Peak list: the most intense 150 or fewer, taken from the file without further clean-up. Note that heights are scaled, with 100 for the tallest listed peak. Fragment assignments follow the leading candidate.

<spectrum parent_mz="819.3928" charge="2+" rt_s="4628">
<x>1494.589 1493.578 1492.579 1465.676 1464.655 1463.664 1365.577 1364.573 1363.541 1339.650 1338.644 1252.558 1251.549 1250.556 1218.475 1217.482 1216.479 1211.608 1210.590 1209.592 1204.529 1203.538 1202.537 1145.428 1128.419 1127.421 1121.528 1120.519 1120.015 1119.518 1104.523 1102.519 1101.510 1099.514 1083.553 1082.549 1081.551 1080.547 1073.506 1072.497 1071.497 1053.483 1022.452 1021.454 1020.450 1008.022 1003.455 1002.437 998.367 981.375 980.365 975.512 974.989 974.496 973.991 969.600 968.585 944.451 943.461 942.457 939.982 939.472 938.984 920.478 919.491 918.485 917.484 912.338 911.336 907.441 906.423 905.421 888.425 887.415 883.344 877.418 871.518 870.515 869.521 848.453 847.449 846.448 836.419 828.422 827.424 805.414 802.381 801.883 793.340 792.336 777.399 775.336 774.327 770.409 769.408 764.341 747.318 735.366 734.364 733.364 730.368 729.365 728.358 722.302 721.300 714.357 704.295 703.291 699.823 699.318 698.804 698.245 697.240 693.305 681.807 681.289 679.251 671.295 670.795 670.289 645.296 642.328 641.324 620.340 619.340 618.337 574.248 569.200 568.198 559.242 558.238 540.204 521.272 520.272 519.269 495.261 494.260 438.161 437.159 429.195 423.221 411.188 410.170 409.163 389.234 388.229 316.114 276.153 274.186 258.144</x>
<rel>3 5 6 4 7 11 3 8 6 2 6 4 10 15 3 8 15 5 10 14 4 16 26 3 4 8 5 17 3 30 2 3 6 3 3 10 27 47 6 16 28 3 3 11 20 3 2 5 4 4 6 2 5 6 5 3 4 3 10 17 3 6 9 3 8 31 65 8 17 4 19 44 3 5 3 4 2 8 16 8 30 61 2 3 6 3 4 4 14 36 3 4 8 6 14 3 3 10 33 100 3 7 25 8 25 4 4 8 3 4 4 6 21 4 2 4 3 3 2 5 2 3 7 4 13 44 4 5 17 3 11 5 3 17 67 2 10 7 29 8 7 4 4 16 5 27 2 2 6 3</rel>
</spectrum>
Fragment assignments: 274.186 y2 +VR, 388.229 y3 +N, 519.269 y4 +M, 618.337 y5 +V, 733.364 y6 +D, 846.448 y7 +L, 917.484 y8 +A, 1080.547 y9 +Y, 1209.592 y10 +E, 429.195 b4, 558.238 b5 +E, 721.300 b6 +Y, 792.336 b7 +A, 905.421 b8 +L, 1020.450 b9 +D, 1119.518 b10 +V, 1250.556 b11 +M, 1463.664 b13 +NV, 411.188 b4-H2O, 703.291 b6-H2O, 774.327 b7-H2O, 887.415 b8-H2O, 1002.437 b9-H2O, 1101.510 b10-H2O, 693.305 a6, 764.341 a7, 316.114 internal GEE, 389.234 y3 13C, 520.272 y4 13C, 521.272 y4 13C2, 559.242 b5 13C, 619.340 y5 13C, 620.340 y5 13C2, 704.295 b6-H2O 13C, 722.302 b6 13C, 734.364 y6 13C, 735.366 y6 13C2, 775.336 b7-H2O 13C, 793.340 b7 13C, 847.449 y7 13C, 848.453 y7 13C2, 888.425 b8-H2O 13C, 906.423 b8 13C, 918.485 y8 13C, 919.491 y8 13C2, 1021.454 b9 13C, 1022.452 b9 13C2, 1081.551 y9 13C, 1082.549 y9 13C2, 1083.553 y9 13C3, 1102.519 b10-H2O 13C, 1120.519 b10 13C, 1121.528 b10 13C2, 1210.590 y10 13C, 1251.549 b11 13C, 1252.558 b11 13C2
Top candidate: LGEEEYALDVMNVR
Conf.: 99%
PTMs: none
Chemical formula: C70H112N18O25S
Precursor error: -3.4 ppm
Bond coverage: 10 of 13
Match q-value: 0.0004
Order not fixed by the main ion series: L1-E4

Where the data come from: The peptides result from digestion with trypsin. Peptides were fragmented with CID and the spectra were recorded on LTQ Orbitrap Velos.